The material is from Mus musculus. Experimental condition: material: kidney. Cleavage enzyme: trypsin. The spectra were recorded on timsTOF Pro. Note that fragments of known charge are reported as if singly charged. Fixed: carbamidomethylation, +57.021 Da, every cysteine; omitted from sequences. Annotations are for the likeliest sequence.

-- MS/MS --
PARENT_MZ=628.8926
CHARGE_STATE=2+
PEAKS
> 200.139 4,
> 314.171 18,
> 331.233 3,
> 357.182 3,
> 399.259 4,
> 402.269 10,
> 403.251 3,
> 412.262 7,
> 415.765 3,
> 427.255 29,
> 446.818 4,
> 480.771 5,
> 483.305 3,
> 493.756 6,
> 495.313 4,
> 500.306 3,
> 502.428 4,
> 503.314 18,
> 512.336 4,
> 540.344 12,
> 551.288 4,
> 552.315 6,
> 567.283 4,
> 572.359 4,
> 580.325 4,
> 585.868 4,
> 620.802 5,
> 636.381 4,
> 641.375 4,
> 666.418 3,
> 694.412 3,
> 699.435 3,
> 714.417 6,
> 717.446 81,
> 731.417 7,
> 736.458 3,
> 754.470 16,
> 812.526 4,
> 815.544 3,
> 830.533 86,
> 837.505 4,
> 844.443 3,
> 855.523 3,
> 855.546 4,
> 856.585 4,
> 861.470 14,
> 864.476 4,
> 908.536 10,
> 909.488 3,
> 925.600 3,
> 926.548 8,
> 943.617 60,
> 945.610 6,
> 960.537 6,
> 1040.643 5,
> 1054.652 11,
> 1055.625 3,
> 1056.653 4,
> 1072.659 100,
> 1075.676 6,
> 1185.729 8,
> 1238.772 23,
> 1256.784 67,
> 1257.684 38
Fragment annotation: y3 331.233 | y4 402.269 | y5 503.314 | y6 717.446 | y7 830.533 | y7 2+ 415.765 | y8 943.617 | y9 1072.659 | y10 1185.729 | b3 314.171 | b4 427.255 | b5 540.344 | b6 754.470 | b7 855.523 | b8 926.548 | y2-H2O 200.139 | y6-H2O 699.435 | y7-H2O 812.526 | y8-H2O 925.600 | y9-H2O 1054.652 | y9-NH3 1055.625 | b6-H2O 736.458 | b7-H2O 837.505 | b8-H2O 908.536 | a4 399.259 | parent 1256.784 | internal LK[+86.0368]TA 500.306
Possible identities: {"ALELLK[+86.0368]TAIAK": "90%"}
Chemical formula: C58H105N13O17
Calculated mass: 1255.7751 Da
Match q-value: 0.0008
Protein match: Alpha-enolase (Eno1, P17182)
Residues: 223-233
Protein's organism: Mus musculus
Peptide ends: one end was not made by the enzyme